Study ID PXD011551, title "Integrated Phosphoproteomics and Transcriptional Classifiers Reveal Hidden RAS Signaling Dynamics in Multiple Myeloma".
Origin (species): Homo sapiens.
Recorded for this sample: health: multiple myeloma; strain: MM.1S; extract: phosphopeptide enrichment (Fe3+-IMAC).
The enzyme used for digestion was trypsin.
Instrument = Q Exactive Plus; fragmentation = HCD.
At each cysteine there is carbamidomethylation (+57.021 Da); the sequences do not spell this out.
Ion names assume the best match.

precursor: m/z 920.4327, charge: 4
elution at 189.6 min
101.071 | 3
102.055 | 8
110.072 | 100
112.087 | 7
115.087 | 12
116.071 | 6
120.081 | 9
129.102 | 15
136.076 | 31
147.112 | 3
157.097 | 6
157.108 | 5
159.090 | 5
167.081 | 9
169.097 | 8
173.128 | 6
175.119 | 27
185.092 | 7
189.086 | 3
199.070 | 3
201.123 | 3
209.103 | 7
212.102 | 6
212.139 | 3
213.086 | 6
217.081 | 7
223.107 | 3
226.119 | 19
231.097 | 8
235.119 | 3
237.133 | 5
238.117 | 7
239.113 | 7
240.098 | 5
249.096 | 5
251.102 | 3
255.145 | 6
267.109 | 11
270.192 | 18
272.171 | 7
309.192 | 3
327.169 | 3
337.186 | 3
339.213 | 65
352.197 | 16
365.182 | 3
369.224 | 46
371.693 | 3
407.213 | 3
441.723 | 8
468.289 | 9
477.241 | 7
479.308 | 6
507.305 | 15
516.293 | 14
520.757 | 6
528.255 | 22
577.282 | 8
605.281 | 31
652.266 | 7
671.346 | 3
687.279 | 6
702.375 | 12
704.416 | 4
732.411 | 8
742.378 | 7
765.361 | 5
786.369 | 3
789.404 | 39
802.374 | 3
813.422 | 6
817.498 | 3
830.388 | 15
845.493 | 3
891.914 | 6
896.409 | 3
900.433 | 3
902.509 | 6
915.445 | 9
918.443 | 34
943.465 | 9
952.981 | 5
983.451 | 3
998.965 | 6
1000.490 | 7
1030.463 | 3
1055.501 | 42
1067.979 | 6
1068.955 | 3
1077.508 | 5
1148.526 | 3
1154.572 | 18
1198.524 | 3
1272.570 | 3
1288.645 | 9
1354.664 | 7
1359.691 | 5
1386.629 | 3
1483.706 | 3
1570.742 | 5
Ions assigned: 175.119 y1+ +R, 272.171 y2+ +P, 369.224 y3+ +P, 516.293 y4+ +F, 702.375 y5+ +W, 789.404 y6+ +S, 918.443 y7+ +E, 1055.501 y8+ +H, 528.255 y8++, 1154.572 y9+ +V, 1483.706 y12+ +ESL, 742.378 y12++, 1570.742 y13+ +S, 270.192 b2+ +RL, 605.281 b5+ +S(ph)PA, 830.388 b7+ +PQ, 943.465 b8+ +L, 1000.490 b9+ +G, 1386.629 b13+, 891.914 b17++, 157.108 y1-H2O+, 255.145 y2-NH3+, 352.197 y3-NH3+, 900.433 y7-H2O+, 983.451 y16-H2O++, 339.213 b3-H3PO4+, 507.305 b5-H3PO4+, 732.411 b7-H3PO4+, 845.493 b8-H3PO4+, 902.509 b9-H3PO4+, 1288.645 b13-H3PO4+, 1359.691 b14-H3PO4+, 577.282 a5+, 157.097 int PS-CO, 167.081 int PS-H2O, 169.097 int PA, 173.128 int SL-CO, 185.092 int PS, 189.086 int TS, 199.070 int SE-H2O, 201.123 int SL, 209.103 int AH, 217.081 int SE, 223.107 int SY-CO, 226.119 int PQ, 237.133 int VH, 239.113 int HT, 249.096 int HE-H2O, 251.102 int SY, 267.109 int HE, 101.071 imm. Q, 102.055 imm. E, 110.072 imm. H, 112.087 imm. R-NH3, 120.081 imm. F, 136.076 imm. Y, 159.090 imm. W
Leading candidate: RLS(ph)PAPQLGPSSDAHTSYYSESLVHESWFPPR
Reliability: 99%
Mods: phosphorylation on S3
Matched intensity: 78%
Bond coverage: 18 of 31
Source protein: SUN domain-containing protein 2 (SUN2, Q9UH99)
Species: Homo sapiens
Precursor neutral mass: 3677.702 Da
Stretches of unproven order: R1-L2, S3-A5, P6-Q7, P10-D13, A14-S17, E21-L23